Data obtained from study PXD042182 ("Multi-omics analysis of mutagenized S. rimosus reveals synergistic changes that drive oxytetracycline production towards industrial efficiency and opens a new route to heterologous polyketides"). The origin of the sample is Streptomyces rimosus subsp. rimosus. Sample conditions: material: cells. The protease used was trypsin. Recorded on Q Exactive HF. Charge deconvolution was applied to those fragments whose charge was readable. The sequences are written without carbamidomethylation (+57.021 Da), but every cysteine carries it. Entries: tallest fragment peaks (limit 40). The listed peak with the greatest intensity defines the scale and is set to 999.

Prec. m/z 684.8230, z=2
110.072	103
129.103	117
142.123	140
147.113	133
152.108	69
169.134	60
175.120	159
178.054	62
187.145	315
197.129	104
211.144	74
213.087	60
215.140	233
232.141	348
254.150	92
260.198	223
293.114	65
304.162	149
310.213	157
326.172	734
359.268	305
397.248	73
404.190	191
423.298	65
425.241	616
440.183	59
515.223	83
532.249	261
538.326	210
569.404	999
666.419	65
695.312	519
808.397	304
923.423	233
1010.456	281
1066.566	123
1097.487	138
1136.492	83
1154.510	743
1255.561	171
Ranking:
  LTGSSDLYQGDGR 0.99
Elemental formula: C56H89N17O23
Calculated monoisotopic mass: 1367.6317 Da
Precursor error: -0.2 ppm
Backbone bonds with an ion: 11 of 12
Protein match: Glycogen debranching enzyme (glgX2, A0ABY3YVZ3)
Taxon: Streptomyces rimosus
Fragment matches:
110.072	103 "unknown"
129.103	117 "unknown"
142.123	140 "unknown"
147.113	133 "unknown"
152.108	69 "unknown"
169.134	60 "unknown"
175.120	159 "y(1)"
178.054	62 "unknown"
187.145	315 "a(2)"
197.129	104 "b(2)-H2O"
211.144	74 "unknown"
213.087	60 "unknown"
215.140	233 "b(2)"
232.141	348 "y(2)"
254.150	92 "b(3)-H2O"
260.198	223 "unknown"
293.114	65 "unknown"
304.162	149 "unknown"
310.213	157 "unknown"
326.172	734 "unknown"
359.268	305 "unknown"
397.248	73 "unknown"
404.190	191 "y(4)"
423.298	65 "unknown"
425.241	616 "unknown"
440.183	59 "unknown"
515.223	83 "y(5)-NH3"
532.249	261 "y(5)"
538.326	210 "unknown"
569.404	999 "unknown"
666.419	65 "unknown"
695.312	519 "y(6)"
808.397	304 "y(7)"
923.423	233 "y(8)"
1010.456	281 "y(9)"
1066.566	123 "unknown"
1097.487	138 "y(10)"
1136.492	83 "y(11)-H2O"
1154.510	743 "y(11)"
1255.561	171 "y(12)"